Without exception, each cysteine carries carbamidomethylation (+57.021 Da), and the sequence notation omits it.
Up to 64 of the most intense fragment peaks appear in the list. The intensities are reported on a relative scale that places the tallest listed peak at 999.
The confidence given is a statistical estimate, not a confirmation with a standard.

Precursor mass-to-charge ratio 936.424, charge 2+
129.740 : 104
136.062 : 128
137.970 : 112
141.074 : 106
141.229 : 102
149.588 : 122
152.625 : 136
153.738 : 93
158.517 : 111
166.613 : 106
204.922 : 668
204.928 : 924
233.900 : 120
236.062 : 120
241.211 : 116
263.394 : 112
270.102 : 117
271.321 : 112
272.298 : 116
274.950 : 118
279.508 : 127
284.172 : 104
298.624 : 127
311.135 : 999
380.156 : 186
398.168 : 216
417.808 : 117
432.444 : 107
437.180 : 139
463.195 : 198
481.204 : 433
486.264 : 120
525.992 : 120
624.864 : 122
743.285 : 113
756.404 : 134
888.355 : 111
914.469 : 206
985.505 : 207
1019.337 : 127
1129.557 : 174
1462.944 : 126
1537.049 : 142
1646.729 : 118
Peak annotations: 284.172 -> y2, 486.264 -> y4, 756.404 -> y7, 914.469 -> y9, 985.505 -> y10, 1129.557 -> y12, 311.135 -> b3, 398.168 -> b4, 743.285 -> b7, 380.156 -> b4-H2O, 481.204 -> b5-H2O
Rank 1: (-17.03)-QAQSTDEGSAGTGVNTTHK
Chance of being right: 0.90
Other contenders: nothing close
Modifications: cyclisation to pyroglutamate on the N-terminus | Chemical formula: C74H118N24O33 | Calculated mass: 1870.8293 Da | Explained intensity: 35% | Cleavages seen: 8 of 18 | Measured neutral mass: 1870.833 Da | Order not fixed by the main ion series: Q1-Q3, T5-E7, G8-S9, G11-T12, G13-N15, H18-K19

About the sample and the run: Enzymatic digestion was performed using trypsin. These spectra were measured on Q Exactive.